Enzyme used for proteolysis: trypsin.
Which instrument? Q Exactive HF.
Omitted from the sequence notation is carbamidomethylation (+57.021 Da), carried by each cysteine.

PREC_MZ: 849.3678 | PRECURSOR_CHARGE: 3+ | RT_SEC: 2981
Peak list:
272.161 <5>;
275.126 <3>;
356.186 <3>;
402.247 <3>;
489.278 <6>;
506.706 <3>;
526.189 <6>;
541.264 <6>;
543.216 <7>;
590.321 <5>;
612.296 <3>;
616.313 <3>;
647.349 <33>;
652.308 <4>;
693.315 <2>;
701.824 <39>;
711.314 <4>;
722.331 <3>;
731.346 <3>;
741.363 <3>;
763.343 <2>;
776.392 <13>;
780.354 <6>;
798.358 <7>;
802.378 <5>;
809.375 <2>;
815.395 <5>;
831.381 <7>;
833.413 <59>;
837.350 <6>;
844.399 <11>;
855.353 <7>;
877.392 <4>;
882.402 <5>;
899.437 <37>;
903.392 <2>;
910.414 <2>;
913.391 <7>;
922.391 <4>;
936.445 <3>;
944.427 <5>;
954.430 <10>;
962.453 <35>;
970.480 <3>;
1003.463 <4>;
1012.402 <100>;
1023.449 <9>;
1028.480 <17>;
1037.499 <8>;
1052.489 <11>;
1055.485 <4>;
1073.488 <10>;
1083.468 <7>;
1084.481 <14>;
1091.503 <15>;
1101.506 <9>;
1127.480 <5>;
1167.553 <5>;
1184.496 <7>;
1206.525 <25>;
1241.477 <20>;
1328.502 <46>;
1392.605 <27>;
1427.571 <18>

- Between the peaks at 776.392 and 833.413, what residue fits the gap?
  The separation is 57.021, consistent with glycine (G) at residue mass 57.021.

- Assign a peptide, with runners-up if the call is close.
  DGAGNQPASGVEAGEDEEGEGTSGVAR
Reliability: firm

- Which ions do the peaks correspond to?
  y4 = 402.247, y5 = 489.278, b6-NH3 = 526.189, internal PASGVE = 541.264, b6 = 543.216, y6 = 590.321, y7 = 647.349, b8 = 711.314, y8 = 776.392, y9-H2O = 815.395, y9 = 833.413, b10-H2O = 837.350, b10 = 855.353, b11 = 954.430, y10 = 962.453, y11-H2O = 1073.488, b12 = 1083.468, y11 = 1091.503, y12 = 1206.525

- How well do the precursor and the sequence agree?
  Against the calculated m/z of 849.3673, the error is +0.6 ppm.

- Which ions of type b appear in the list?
  b6, b8, b10, b11 and b12.

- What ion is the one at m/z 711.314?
  The ion b8 accounts for m/z 711.314: the first 8 residues (DGAGNQPA), charge 1+.